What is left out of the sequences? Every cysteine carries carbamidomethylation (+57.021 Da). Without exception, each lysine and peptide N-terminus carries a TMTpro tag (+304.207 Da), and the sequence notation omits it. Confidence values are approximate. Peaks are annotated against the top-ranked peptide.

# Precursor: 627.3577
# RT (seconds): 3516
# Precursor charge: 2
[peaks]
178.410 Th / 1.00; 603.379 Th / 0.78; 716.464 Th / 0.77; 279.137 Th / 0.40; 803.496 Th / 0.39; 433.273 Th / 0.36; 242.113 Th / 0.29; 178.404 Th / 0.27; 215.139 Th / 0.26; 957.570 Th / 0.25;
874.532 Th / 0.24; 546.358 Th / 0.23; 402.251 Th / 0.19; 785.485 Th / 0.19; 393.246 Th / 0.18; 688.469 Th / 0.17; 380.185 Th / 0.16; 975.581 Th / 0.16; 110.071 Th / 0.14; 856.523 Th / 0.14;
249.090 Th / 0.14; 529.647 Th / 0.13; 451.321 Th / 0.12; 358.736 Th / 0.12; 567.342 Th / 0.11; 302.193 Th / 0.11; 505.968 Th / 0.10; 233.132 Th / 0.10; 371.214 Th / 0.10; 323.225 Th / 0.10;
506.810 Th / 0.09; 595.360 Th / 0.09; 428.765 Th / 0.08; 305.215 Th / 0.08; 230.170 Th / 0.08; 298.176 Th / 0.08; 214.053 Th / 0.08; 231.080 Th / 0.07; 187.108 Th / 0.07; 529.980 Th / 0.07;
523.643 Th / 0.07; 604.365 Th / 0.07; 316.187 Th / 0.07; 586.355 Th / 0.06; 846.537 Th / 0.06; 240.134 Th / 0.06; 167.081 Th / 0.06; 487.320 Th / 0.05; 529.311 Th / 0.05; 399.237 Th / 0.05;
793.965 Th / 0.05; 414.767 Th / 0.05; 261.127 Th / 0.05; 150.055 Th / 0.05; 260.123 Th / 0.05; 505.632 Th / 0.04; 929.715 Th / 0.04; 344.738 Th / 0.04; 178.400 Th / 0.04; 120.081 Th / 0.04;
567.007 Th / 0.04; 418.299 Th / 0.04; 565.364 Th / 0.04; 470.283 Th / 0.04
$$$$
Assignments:
ion	m/z
y2 +M(ox)L	279.137
y3 +T	380.185
b1 +Q	433.273
b2 +L	546.358
b3 +G	603.379
b4 +I	716.464
b5 +S	803.496
b6 +A	874.532
b7 +T	975.581
y2-CH4SO	215.139
y2-H2O	261.127
y3-CH4SO	316.187
b3-NH3	586.355
b5-H2O	785.485
b6-H2O	856.523
b7-H2O	957.570
a4	688.469
a6	846.537
parent-CH4SO++	595.360
int. TM(ox)-H2O	231.080
int. SAT-H2O	242.113
int. TM(ox)	249.090
int. SAT	260.123
cleaved tag	305.215
Potential peptides:
  QLGISATM(ox)L: near certain, 99%
Modified residues: oxidation on M8
Molecular formula: C48[13C]7H97N11[15N]2O17S
Calculated mass: 1252.7022 Da
Precursor error: -1.0 ppm
Intensity explained: 56%
Cleavages seen: 7 of 8
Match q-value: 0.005
Stretches of unproven order: M8-L9

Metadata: The origin of the sample is Homo sapiens. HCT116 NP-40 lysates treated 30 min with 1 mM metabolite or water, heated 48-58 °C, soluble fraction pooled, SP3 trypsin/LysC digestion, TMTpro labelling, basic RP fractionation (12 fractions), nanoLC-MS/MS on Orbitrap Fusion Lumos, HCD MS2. Digestion protease: trypsin. MS instrument: Orbitrap Fusion Lumos | fragmentation: HCD.